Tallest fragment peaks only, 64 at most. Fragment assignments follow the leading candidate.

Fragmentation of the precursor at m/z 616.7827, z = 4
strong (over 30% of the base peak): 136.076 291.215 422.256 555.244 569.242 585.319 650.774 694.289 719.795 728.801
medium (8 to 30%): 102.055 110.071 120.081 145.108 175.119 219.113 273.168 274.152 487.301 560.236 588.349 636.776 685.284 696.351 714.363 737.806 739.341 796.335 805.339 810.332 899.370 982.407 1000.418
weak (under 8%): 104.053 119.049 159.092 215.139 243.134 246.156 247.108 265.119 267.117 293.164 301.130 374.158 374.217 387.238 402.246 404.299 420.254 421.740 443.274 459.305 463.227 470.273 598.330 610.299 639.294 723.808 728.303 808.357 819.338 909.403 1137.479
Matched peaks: imm E (102.06), imm M (104.05), imm H (110.07), imm F (120.08), imm Y (136.08), cleaved tag (145.11), int. LE-CO (215.14), int. LE (243.13), y1+ (291.22), y3++ (293.16), int. HY (301.13), y2+ (422.26), b4+ (463.23), b9-H2O++ (560.24), b9++ (569.24), y3+ (585.32), b5+ (610.30), b10++ (650.77), b11-H2O++ (685.28), b11++ (694.29), y4-H2O+ (696.35), y4+ (714.36), b12-H2O++ (728.80), b12++ (737.81), b6+ (739.34), b13-H2O++ (810.33), b13++ (819.34), b7+ (899.37), b8-H2O+ (982.41), b8+ (1000.42), b9+ (1137.48)
Peptide call: [iTRAQ4plex]-GSSSFEC[Carbamidomethyl]THYSSYLEYMK[iTRAQ4plex] - 99%
Modifications: an iTRAQ 4-plex tag on the N-terminus, carbamidomethylation on C7 and an iTRAQ 4-plex tag on K18; Elemental formula: C103[13C]6H158N24[15N]2O35S2; Precursor mass error: +2.1 ppm; Share of listed intensity explained: 74%; Bonds covered: 14 of 17; Protein: Catechol O-methyltransferase (Comt, O88587); Residues: 228-245; Residues the ladder does not order: G1-S4

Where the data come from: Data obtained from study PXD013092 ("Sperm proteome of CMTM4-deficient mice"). The sample material stems from Mus musculus. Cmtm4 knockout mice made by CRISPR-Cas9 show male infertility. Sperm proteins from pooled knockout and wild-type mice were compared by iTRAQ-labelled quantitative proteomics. Experimental condition: material: sperm; itraq mix: Cmtm4 knockout and wild type. The protease here was trypsin. Recorded on Q Exactive.